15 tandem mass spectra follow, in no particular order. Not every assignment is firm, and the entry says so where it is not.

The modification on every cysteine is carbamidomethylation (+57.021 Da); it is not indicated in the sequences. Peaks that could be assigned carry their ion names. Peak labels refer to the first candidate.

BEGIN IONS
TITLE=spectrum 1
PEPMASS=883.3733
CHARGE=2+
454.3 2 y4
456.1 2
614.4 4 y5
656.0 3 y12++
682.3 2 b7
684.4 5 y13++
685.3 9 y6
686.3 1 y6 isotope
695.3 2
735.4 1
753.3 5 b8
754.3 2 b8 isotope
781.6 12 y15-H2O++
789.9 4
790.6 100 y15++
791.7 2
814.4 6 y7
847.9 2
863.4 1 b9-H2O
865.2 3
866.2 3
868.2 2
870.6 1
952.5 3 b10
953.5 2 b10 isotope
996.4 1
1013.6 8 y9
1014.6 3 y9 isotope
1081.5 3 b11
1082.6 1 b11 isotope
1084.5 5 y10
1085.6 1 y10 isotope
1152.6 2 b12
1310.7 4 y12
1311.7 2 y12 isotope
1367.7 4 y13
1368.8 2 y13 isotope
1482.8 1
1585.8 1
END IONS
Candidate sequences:
#1 ADPDGPEAQAEACSGER(+6) - very high, 99%
Error: +0.2 ppm | Neutral mass: 1764.732 Da

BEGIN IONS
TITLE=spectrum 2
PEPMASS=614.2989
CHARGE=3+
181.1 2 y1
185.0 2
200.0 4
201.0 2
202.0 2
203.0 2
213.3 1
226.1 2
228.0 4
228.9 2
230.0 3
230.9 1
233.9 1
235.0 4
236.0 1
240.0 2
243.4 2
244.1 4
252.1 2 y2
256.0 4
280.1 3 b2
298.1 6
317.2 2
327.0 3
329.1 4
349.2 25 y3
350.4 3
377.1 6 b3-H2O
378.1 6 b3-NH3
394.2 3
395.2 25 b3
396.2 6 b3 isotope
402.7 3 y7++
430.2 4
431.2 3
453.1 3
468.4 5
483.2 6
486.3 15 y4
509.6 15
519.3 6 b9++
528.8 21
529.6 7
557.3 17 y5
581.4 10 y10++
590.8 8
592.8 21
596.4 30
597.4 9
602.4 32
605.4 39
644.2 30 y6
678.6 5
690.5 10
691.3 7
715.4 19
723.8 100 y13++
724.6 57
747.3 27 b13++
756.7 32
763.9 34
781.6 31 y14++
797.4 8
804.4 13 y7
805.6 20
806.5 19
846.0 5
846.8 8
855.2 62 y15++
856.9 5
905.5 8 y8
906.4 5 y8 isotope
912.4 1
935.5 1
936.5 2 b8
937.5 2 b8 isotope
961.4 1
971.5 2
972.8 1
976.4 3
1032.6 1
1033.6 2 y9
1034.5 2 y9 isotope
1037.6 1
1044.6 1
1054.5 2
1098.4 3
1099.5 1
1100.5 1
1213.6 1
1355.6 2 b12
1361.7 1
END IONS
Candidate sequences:
#1 K(+4)FDPMGQQTCSAHPAR(+6) - very high, 99%
Error: -0.3 ppm | Neutral mass: 1839.875 Da

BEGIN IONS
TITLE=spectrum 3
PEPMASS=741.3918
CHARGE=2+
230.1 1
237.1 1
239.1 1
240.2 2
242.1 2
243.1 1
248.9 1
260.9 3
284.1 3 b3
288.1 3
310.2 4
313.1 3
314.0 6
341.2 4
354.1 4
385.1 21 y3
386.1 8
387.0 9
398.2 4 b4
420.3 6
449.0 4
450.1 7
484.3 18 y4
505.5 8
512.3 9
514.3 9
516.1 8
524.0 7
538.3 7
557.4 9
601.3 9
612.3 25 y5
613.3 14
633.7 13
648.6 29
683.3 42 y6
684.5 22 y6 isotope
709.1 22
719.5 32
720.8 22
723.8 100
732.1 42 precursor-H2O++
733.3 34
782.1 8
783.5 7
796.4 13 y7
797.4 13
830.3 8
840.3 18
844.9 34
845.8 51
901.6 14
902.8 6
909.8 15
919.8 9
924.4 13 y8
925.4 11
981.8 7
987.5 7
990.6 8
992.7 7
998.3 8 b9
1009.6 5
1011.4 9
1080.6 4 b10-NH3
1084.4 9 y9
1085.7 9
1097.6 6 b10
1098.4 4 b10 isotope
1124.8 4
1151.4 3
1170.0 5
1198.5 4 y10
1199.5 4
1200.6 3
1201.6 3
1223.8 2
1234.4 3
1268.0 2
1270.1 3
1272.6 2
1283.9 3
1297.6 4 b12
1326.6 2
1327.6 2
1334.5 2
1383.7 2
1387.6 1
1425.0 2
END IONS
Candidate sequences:
#1 IGLNCQLAQVAER(+10) - very high, 99%
Error: -0.4 ppm | Neutral mass: 1480.769 Da

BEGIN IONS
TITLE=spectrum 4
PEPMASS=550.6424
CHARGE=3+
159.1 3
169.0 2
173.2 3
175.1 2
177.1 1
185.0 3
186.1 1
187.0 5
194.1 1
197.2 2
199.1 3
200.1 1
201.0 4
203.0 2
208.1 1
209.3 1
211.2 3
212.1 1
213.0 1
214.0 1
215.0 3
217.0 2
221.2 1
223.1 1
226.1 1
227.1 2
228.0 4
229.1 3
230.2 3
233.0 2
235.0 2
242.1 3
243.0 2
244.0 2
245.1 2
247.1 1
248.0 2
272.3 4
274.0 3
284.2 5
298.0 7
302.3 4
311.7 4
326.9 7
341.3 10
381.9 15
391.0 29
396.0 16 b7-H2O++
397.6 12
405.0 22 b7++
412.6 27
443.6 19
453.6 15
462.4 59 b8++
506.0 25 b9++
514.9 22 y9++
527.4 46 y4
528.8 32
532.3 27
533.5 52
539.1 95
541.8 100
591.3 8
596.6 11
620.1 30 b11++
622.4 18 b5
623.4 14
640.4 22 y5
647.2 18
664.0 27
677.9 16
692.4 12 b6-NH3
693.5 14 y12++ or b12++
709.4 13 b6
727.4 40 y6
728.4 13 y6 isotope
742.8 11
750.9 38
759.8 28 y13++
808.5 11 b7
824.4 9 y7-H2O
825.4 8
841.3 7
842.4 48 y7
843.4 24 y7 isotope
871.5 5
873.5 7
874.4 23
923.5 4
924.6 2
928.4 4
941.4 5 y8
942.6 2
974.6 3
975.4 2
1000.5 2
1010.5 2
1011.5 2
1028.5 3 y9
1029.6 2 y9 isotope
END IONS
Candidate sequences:
#1 K(+4)K(+4)DEISVDSLDFNK(+4) - very high, 99%
Error: -0.5 ppm | Neutral mass: 1648.905 Da

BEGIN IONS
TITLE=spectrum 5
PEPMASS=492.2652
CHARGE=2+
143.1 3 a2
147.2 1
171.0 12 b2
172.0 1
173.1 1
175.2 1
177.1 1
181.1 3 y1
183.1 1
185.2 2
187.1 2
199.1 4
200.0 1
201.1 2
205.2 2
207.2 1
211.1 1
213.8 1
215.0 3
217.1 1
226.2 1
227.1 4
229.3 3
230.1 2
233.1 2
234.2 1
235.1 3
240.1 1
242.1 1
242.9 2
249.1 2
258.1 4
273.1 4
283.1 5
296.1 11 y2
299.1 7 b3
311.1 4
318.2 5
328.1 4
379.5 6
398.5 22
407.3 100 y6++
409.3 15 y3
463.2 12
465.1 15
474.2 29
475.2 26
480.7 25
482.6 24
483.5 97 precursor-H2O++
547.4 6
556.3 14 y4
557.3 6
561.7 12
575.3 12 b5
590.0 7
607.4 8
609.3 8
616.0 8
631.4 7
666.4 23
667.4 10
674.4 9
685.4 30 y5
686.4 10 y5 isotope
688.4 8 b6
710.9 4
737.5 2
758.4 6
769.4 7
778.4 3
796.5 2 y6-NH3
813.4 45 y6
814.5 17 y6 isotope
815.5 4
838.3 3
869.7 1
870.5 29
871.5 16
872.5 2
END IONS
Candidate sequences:
#1 GLQEFLDR(+6) - very high, 99%
Error: -2.1 ppm | Neutral mass: 982.516 Da

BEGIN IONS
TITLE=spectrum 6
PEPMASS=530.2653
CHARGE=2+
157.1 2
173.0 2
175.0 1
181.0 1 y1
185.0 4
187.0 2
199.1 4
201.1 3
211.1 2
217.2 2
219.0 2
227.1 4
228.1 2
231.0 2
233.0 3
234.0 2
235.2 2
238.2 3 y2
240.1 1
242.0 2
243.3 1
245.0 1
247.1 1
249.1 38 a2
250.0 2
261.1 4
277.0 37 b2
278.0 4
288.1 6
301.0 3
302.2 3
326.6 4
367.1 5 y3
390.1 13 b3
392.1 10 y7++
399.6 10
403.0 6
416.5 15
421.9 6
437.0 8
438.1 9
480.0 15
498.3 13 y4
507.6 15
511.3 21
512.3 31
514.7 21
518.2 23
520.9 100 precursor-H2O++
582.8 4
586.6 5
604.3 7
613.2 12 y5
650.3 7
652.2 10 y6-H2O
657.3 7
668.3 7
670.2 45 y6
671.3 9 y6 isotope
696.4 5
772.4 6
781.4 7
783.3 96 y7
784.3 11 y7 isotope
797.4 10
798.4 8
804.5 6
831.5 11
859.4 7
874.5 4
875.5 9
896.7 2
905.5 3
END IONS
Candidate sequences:
#1 YLLGDMEGR(+6) - very high, 99%
Error: -0.2 ppm | Neutral mass: 1058.516 Da

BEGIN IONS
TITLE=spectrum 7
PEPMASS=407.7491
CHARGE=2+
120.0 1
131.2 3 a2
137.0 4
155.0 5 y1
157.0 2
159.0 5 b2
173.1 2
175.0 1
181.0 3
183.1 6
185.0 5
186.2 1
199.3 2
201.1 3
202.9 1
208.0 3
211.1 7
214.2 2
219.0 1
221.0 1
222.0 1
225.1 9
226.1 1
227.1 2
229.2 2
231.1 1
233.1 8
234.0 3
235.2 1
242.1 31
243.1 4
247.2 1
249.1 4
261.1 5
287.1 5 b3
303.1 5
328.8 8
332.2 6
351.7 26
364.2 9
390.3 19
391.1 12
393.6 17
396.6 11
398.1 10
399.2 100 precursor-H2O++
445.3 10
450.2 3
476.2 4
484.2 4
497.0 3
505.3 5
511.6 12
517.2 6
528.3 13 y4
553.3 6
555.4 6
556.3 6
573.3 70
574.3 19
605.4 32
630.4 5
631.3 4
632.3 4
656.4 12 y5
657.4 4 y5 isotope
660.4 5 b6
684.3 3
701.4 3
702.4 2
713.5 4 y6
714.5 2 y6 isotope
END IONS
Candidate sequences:
#1 TGQLFLK(+8) - high, 90%
Error: -0.4 ppm | Neutral mass: 813.484 Da

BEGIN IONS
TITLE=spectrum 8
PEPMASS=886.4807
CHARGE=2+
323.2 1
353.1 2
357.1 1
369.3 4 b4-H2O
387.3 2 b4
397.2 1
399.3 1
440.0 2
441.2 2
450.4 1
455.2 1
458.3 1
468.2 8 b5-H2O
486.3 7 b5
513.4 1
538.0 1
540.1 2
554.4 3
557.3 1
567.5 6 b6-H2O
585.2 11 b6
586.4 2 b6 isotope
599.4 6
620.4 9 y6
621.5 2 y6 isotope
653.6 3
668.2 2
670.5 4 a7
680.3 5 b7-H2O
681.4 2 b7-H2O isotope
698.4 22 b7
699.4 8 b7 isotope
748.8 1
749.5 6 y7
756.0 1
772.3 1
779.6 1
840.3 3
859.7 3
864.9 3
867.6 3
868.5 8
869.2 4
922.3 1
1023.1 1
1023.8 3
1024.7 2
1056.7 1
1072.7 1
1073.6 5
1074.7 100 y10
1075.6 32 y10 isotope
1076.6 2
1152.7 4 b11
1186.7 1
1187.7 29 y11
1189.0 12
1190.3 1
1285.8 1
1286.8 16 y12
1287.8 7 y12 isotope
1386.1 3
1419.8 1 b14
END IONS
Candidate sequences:
#1 EGEAVVLPEVEPGLTAR(+6) - high, 90%
Error: +0.5 ppm | Neutral mass: 1770.947 Da

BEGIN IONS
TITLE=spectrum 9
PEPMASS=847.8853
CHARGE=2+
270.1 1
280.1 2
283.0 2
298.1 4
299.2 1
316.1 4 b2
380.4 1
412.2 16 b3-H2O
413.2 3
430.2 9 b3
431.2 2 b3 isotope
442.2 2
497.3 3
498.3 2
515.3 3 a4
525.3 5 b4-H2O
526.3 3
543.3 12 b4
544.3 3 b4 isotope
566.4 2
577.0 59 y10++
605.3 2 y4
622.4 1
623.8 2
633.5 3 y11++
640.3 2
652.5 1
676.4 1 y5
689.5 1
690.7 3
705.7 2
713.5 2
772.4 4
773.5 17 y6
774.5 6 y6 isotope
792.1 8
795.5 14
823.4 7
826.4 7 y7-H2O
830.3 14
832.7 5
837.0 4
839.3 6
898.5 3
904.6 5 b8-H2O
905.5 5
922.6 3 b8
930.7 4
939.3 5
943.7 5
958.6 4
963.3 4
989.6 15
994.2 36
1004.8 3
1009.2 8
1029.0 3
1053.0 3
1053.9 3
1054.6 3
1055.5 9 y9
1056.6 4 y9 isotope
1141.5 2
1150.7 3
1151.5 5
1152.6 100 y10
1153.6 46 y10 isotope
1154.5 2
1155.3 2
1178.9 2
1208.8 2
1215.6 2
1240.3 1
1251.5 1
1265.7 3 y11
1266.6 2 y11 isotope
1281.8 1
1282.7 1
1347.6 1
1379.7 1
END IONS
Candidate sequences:
#1 EWNLPPNAPACMER(+10) - very high, 99%
Error: -1.2 ppm | Neutral mass: 1693.756 Da

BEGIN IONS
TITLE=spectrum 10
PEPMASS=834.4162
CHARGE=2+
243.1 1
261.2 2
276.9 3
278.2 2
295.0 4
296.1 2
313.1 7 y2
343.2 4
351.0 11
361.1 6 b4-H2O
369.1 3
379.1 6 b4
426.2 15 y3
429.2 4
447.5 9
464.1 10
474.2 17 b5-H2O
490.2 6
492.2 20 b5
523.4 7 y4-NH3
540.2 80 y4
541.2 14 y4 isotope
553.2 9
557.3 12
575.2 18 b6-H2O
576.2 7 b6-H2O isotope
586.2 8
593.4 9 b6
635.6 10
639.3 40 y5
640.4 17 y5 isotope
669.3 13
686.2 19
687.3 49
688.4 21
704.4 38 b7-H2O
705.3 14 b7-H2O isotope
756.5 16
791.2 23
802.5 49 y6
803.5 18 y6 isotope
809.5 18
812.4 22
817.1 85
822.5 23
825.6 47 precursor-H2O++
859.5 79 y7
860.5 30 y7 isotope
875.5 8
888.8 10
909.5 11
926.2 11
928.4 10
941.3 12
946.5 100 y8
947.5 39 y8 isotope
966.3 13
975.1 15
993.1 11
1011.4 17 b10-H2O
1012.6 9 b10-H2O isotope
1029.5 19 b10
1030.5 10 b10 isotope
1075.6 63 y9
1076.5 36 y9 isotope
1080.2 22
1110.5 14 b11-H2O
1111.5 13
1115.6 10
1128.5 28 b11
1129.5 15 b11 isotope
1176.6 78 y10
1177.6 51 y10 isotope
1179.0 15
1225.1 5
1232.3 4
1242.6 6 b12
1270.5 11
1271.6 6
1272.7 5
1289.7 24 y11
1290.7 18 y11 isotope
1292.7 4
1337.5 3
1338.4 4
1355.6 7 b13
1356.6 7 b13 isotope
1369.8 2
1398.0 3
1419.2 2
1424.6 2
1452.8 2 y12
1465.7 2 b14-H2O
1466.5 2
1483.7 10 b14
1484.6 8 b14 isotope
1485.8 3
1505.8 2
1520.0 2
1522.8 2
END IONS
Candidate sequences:
#1 TGGYLTESGYVNLQR(+10) - very high, 99%
Error: -0.7 ppm | Neutral mass: 1666.818 Da

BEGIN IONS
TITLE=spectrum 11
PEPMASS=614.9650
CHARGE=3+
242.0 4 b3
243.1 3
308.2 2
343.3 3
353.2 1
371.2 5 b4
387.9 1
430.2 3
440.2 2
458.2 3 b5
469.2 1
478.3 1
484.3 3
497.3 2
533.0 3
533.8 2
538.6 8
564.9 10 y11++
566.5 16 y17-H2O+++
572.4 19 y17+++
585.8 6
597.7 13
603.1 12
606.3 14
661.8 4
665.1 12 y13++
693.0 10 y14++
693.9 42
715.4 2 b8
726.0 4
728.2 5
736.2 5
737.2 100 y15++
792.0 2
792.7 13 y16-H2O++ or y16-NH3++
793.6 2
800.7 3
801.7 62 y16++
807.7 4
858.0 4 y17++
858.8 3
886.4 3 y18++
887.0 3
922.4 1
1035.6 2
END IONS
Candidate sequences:
#1 AGLESGAEPGDGDSDTTK(+4)K(+4) - very high, 99%
Error: +0.1 ppm | Neutral mass: 1841.873 Da

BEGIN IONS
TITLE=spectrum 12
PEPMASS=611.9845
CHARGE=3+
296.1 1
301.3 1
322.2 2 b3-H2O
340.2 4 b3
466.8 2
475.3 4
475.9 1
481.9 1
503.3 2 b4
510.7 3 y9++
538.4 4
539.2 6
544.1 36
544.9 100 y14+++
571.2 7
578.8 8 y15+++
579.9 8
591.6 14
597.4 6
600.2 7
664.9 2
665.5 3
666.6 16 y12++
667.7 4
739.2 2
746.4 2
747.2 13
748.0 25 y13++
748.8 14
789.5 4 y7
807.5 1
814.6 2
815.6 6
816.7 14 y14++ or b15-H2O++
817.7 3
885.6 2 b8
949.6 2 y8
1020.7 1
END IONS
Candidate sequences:
#1 TTHYTPLACGSNPLK(+8)R(+10) - high, 90%
Error: -0.3 ppm | Neutral mass: 1832.932 Da

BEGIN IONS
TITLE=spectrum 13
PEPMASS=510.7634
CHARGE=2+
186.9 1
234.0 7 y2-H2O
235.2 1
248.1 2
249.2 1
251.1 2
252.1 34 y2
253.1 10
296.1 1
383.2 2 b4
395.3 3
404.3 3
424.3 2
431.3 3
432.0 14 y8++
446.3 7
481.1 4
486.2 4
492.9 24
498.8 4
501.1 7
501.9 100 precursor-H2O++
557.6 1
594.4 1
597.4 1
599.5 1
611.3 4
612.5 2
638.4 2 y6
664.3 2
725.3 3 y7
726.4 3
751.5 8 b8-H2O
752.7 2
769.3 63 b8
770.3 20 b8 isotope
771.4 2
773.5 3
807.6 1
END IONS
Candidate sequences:
#1 TGHSGTLDPK(+8) - moderate, 70%
Neutral mass: 1019.512 Da

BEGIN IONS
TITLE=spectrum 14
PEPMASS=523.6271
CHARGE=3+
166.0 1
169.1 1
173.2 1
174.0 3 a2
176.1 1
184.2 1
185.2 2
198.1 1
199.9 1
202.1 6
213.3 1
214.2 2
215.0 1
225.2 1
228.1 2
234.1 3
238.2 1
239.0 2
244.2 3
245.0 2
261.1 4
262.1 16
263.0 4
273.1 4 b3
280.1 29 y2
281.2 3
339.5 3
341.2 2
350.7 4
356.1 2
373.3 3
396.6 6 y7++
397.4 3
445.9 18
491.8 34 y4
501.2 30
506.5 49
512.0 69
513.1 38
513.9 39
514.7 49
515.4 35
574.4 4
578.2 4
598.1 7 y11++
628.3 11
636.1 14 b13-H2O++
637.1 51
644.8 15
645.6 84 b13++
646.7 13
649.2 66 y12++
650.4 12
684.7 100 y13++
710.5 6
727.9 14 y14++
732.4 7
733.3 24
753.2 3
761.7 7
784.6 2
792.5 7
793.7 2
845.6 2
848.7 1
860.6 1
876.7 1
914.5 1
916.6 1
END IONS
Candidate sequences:
#1 NSATEAAK(+4)PAK(+4)PDEK(+4) - very high, 99%
Error: -0.0 ppm | Neutral mass: 1567.859 Da

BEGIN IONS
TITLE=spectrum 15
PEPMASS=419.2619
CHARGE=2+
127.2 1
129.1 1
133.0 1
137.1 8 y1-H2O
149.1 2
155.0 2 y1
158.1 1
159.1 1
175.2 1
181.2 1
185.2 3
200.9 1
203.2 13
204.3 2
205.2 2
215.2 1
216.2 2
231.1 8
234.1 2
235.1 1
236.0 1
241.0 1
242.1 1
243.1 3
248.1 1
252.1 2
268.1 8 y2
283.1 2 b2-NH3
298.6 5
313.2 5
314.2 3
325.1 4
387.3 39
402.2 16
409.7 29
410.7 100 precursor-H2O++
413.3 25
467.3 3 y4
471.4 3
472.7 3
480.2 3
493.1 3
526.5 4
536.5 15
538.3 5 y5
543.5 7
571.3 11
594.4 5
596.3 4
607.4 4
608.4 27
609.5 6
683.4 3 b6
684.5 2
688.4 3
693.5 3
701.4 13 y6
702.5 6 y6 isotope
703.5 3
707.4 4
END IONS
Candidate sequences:
#1 K(+8)YAQAIK(+8) - low, 60%
Neutral mass: 836.509 Da

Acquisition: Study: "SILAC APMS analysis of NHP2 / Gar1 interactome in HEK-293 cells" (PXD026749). The sample was taken from Homo sapiens. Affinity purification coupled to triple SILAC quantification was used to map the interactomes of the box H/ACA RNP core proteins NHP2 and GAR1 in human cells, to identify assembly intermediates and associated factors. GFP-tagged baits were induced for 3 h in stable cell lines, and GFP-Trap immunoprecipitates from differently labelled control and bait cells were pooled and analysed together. Triple SILAC (K0R0 control, K4R6 GFP-NHP2, K8R10 GFP-GAR1) HEK293 Flp-In T-REx cells; GFP-Trap IP, pooled beads, SDS elution, SDS-PAGE, 10 gel slices, in-gel trypsin digestion; nanoLC-MS/MS on LTQ Orbitrap Elite with CID ion-trap MS/MS. Digestion enzyme: trypsin. MS/MS acquired on LTQ Orbitrap Elite. Fragment tolerance: 0.5 m/z.